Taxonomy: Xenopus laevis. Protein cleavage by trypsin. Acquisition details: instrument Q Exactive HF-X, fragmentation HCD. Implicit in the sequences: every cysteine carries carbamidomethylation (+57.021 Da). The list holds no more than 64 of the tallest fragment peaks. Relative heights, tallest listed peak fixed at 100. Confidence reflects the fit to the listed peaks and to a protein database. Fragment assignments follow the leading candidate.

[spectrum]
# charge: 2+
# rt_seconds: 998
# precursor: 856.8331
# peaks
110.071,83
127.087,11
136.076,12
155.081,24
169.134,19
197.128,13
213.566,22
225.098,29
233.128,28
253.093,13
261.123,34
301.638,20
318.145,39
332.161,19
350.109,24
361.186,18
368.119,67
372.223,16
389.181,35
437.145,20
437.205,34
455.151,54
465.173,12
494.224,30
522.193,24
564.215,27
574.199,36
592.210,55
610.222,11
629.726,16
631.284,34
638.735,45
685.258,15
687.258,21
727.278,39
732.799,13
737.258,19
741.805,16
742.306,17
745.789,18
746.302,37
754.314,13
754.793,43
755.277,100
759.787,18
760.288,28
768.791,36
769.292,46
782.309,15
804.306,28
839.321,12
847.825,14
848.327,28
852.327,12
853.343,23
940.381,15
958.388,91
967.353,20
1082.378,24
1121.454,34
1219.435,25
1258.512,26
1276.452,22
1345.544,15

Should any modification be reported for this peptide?
No, none.

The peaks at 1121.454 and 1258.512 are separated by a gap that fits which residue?
Gap: 137.058 | Match: histidine (H) | Residue mass: 137.059

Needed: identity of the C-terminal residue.
That is serine (S).

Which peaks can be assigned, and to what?
110.071 → Imm-H
127.087 → internal-GP-28
136.076 → Imm-Y
155.081 → internal-GP
225.098 → internal-HS
233.128 → internal-YP-28
253.093 → internal-DH
261.123 → internal-YP
318.145 → internal-GPY
332.161 → internal-PYA
350.109 → b3-18
368.119 → b3
389.181 → internal-GPYA
437.145 → b4-18
437.205 → y4
455.151 → b4
465.173 → internal-PDDH
494.224 → y5
522.193 → internal-PDDHG
564.215 → a5
574.199 → b5-18
592.210 → b5
610.222 → b10^2+
629.726 → b11-18^2+
631.284 → y6
638.735 → b11^2+
687.258 → b12^2+
727.278 → a6
732.799 → y13-18^2+
737.258 → b6-18
741.805 → y13^2+
742.306 → y13^2+ M+1
755.277 → b6
759.787 → b13-18^2+
760.288 → b13-18^2+ M+1
768.791 → b13^2+
769.292 → b13^2+ M+1
804.306 → b14^2+
847.825 → precursor-18^2+
852.327 → b7
940.381 → y9-18
958.388 → y9
967.353 → b8
1082.378 → b9
1121.454 → y10
1219.435 → b10
1258.512 → y11
1276.452 → b11
1345.544 → y12

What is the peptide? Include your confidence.
DDHSHYPDDHGPYAS
Reliability: 99%

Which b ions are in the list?
b3, b4, b5, b6, b7, b8, b9, b10, b11, b12, b13 and b14.

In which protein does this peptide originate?
Cystatin domain-containing protein (XELAEV_18029648mg, A0A974HHY9), residues 274 to 288 (other genes whose proteins hold it: 3).